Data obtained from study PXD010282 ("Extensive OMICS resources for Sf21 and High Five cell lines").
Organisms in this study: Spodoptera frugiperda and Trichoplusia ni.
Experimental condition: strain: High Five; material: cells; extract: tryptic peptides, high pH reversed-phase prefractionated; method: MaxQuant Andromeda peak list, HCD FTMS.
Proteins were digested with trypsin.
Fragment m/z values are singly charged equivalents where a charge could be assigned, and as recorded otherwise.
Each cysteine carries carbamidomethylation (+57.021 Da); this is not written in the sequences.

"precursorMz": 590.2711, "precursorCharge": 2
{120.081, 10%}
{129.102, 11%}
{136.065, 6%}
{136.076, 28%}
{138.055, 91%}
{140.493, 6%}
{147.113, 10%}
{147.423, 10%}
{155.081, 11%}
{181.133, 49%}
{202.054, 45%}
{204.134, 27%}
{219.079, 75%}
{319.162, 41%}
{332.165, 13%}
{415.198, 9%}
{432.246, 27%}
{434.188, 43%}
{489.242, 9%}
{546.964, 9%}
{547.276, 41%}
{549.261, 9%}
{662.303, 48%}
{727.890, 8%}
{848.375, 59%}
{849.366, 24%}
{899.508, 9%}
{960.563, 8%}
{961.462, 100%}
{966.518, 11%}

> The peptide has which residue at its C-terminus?
K, that is, lysine.

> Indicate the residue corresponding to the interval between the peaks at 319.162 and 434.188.
They sit 115.026 apart, and that matches asparagine (N) with deamidation (residue mass 115.027).

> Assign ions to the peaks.
mz,ion
961.462,y8
219.079,b2
848.375,y7
662.303,y6
434.188,y4
547.276,y5
319.162,y3
204.134,y2
332.165,b3
129.102,y1-H2O
155.081,b2-CH4SO
147.113,y1
415.198,int LWD

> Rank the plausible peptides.
AM[Oxidation]LWDLN[Deamidated]DGK
ID confidence: 99%
Other candidates: none

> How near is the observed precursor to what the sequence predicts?
From the calculated m/z, 590.2712, an error of -0.1 ppm follows.